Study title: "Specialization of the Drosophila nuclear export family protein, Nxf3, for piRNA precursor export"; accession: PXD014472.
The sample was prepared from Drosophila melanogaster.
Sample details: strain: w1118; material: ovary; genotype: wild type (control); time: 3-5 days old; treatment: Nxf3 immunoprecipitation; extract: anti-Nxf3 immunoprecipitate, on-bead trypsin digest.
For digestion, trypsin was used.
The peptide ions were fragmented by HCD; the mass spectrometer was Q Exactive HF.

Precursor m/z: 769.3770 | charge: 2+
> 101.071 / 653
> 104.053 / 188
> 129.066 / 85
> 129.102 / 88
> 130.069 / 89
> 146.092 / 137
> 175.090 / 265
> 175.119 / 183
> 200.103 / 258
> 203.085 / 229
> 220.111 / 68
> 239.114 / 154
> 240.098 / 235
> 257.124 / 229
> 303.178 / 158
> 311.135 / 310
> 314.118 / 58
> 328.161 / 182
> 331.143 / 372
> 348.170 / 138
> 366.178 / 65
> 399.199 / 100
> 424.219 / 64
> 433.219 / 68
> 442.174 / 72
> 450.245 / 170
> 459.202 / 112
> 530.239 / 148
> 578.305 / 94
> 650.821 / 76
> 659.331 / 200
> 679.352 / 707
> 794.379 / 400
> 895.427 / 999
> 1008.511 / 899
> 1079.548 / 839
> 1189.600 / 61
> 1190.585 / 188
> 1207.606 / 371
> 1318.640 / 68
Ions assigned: 175.12: y1 +R, 303.18: y3 +GA, 450.25: y4 +F, 578.31: y5 +Q, 679.35: y6 +T, 794.38: y7 +D, 895.43: y8 +T, 1008.51: y9 +L, 1079.55: y10 +A, 1207.61: y11 +Q, 203.09: b2 +MA, 331.14: b3 +Q, 459.20: b4 +Q, 530.24: b5 +A, 433.22: y4-NH3, 1189.60: y11-H2O, 1190.59: y11-NH3, 1318.64: y12-NH3, 659.33: y12-H2O^2, 314.12: b3-NH3, 442.17: b4-NH3, 175.09: a2, 129.07: GA internal, 200.10: AQ internal, 257.12: QQ internal, 328.16: AQQ internal, 399.20: AQQA internal, 101.07: immonium Q, 104.05: immonium M
Best hit: MAQQALTDTQFGAR, confident
Mods: none
Monoisotopic mass: 1536.7355 Da
Error: +2.6 ppm
Intensity explained: 85%
Bond coverage: 11 of 13
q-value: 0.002
Measured neutral mass: 1536.739 Da
Specificity: one end was not made by the enzyme
Order taken from the database: M1-A2, G12-A13